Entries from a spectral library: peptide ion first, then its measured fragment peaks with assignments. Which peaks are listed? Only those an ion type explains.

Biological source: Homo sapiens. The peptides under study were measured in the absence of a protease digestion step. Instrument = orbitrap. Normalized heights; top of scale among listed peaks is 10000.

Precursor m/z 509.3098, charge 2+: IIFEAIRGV
BEGIN PEAKS
72.081 390 [Imm-V]
86.097 8955 [Imm-L/I]
112.088 367 [Imm-R-NH3]
118.087 130 [y1]
120.082 1785 [Imm-F]
199.181 7153 [a2]
227.176 2274 [b2]
233.166 345 [internal IF-CO]
249.125 711 [internal FE-CO]
261.161 198 [internal IF]
277.119 903 [internal FE]
314.183 387 [y3-NH3]
331.210 379 [y3]
341.232 150 [internal AIR]
348.156 518 [internal FEA]
390.206 171 [internal IFE]
396.225 157 [y7²⁺]
444.297 659 [y4]
461.244 220 [internal IFEA]
515.331 3757 [y5]
626.363 205 [y6-H2O]
644.374 2756 [y6]
774.421 115 [y7-NH3]
791.443 10000 [y7]
904.536 638 [y8]
END PEAKS
Reliability: firm, 99%

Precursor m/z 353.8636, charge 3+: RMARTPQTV
BEGIN PEAKS
84.045 1583 [Imm-Q-NH3]
101.071 242 [Imm-Q]
118.087 2406 [y1]
201.125 419 [y2-H2O]
219.135 1287 [y2]
258.148 1289 [b4²⁺]
288.149 235 [b2]
300.160 296 [b5-NH3²⁺]
348.193 250 [precursor-NH3³⁺]
357.199 981 [b6²⁺]
412.716 290 [b7-NH3²⁺]
498.262 403 [b4-NH3]
588.340 2449 [a5]
599.307 1703 [b5-NH3]
616.336 5684 [b5]
685.393 1635 [a6]
713.391 231 [b6]
813.453 10000 [a7]
824.427 181 [b7-NH3]
841.448 7842 [b7]
914.500 7549 [a8]
924.485 2939 [b8-H2O]
942.498 1479 [b8]
END PEAKS
Reliability: firm, 99%